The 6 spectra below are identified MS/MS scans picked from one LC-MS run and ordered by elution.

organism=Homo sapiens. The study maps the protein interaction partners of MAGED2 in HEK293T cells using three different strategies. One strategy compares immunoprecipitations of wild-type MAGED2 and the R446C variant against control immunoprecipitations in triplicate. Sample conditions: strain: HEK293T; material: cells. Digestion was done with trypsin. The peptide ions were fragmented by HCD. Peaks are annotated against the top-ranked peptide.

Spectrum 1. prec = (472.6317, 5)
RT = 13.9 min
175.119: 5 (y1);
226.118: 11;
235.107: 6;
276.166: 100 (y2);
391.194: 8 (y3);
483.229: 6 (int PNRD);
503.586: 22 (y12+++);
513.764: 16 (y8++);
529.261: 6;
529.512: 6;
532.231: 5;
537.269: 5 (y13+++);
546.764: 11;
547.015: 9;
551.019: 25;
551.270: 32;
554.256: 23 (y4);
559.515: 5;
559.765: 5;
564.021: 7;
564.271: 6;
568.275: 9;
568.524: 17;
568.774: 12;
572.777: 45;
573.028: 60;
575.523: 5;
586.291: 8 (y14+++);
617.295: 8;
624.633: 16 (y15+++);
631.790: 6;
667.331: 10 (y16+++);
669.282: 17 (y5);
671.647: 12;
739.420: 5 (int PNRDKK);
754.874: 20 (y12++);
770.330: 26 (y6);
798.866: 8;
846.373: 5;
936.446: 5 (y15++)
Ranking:
1) ASSNKDFTPNRDKKTDYDTR (prob. 99%)
Error: +0.9 ppm | Neutral mass: 2358.122 Da

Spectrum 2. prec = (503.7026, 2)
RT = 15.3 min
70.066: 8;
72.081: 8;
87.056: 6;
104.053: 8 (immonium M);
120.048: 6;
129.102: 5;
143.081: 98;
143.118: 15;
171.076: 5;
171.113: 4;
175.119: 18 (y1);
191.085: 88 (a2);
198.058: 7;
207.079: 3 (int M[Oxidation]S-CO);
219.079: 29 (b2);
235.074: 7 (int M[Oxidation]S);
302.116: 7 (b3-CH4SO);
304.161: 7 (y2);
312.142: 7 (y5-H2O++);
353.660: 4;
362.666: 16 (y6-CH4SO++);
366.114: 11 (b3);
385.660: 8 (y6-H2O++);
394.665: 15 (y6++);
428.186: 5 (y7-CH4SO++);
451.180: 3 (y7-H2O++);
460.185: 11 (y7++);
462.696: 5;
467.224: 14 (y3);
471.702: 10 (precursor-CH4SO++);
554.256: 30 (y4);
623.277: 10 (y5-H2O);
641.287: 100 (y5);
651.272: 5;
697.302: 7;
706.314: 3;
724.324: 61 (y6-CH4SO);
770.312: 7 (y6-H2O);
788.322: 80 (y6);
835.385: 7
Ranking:
1) SMM[Oxidation]SSYER (prob. 99%)
Error: +1.1 ppm | Neutral mass: 1005.391 Da

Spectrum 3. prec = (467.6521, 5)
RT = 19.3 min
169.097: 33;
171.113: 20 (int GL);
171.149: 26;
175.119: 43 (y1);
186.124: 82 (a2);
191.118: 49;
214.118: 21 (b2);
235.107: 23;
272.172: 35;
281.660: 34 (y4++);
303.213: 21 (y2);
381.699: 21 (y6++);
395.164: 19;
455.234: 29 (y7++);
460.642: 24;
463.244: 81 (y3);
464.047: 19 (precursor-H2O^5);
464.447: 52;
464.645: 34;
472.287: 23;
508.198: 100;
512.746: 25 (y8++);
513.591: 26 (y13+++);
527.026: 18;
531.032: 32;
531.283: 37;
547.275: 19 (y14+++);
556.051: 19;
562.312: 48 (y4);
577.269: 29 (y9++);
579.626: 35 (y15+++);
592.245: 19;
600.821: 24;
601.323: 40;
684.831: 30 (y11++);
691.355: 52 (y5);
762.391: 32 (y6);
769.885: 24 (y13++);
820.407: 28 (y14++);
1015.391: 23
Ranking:
1) NVKKQPTGLSKEDFAEVC[Carbamidomethyl]KR (prob. 99%)
Error: +3.4 ppm | Neutral mass: 2333.224 Da

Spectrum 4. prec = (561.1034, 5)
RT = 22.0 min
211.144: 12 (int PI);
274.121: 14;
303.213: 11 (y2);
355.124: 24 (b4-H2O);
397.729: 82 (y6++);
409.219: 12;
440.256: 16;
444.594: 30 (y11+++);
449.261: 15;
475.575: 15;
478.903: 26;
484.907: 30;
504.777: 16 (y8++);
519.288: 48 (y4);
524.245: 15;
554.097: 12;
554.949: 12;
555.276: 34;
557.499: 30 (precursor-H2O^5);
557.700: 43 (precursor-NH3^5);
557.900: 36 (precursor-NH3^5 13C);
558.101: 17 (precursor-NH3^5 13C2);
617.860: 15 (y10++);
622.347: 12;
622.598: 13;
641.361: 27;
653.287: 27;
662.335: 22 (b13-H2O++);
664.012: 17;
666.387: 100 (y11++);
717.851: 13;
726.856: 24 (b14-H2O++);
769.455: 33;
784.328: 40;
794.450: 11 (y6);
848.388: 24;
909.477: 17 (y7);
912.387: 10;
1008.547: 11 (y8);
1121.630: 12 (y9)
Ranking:
1) EGEGLGKNKEGNKEPILVDFKTDRK (prob. 90%)
Error: +3.1 ppm | Neutral mass: 2800.481 Da

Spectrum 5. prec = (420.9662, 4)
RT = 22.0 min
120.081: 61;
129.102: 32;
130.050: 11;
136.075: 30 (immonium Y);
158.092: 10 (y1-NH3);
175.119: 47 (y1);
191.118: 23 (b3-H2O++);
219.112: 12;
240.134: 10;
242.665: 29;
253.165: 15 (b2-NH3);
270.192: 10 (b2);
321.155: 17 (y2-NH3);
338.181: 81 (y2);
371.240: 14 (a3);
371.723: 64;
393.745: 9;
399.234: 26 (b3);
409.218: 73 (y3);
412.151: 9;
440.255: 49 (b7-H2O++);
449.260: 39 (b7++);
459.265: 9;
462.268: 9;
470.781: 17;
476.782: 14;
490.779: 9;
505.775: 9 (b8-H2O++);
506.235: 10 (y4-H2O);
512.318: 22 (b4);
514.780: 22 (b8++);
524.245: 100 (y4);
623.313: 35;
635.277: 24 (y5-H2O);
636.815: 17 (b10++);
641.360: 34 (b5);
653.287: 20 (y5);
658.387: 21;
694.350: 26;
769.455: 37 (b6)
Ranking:
1) IRELEKQMEDAYR (prob. 99%)
Error: +3.3 ppm | Neutral mass: 1679.836 Da

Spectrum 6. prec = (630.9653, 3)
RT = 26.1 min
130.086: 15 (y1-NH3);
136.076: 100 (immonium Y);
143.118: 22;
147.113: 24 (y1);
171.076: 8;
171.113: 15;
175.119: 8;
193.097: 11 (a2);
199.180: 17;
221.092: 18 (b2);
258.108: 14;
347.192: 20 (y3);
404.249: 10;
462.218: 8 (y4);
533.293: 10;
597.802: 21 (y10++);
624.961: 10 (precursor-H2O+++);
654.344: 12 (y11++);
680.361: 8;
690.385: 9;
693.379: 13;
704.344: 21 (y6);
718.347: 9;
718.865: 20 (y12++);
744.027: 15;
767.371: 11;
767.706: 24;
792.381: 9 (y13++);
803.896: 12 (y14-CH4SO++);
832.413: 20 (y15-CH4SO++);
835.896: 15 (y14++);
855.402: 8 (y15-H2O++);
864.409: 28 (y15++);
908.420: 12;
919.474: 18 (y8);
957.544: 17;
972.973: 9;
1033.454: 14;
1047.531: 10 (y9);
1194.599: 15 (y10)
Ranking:
1) YGSM[Oxidation]EIFQSKLEDAEK (prob. 99%)
Error: +1.3 ppm | Neutral mass: 1889.874 Da